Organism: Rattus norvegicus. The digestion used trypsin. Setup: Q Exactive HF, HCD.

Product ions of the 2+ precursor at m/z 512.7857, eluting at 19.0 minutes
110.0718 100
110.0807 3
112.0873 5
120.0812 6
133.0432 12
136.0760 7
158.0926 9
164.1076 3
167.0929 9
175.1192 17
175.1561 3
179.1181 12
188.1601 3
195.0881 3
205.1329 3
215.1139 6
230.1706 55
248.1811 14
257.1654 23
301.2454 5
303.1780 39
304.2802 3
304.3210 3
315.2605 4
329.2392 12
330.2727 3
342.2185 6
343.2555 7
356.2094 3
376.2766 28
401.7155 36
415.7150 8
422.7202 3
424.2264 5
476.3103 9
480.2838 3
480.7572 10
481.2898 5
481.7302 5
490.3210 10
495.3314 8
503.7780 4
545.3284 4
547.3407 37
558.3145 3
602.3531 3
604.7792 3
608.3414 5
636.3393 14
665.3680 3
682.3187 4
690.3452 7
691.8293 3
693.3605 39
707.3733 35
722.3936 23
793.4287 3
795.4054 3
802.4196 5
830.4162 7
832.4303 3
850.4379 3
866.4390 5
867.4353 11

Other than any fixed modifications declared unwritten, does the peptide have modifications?
Yes, the following: a TMT 6/10/11-plex tag on the N-terminus.

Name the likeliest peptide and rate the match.
#1 [TMT6plex]-IYTDAGR (prob. 0.90)

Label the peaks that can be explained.
112.0873 (immonium R-17) | 136.0760 (immonium Y) | 158.0926 (y1-17) | 175.1192 (y1) | 215.1139 (y2-17) | 230.1706 (cleaved tag) | 303.1780 (y3) | 315.2605 (a1) | 343.2555 (b1) | 503.7780 (prec-18^2) | 682.3187 (y6) | 722.3936 (b4) | 793.4287 (b5)
Apparently also in the isolation window: [TMT6plex]-VFC[Carbamidomethyl]GHC[Carbamidomethyl]GNK[TMT6plex] (3+), giving 376.2766 (y1) | 476.3103 (b2) | 490.3210 (y2) | 547.3407 (y3) | 636.3393 (b3) | 693.3605 (b4) | 707.3733 (y4) | 830.4162 (b5)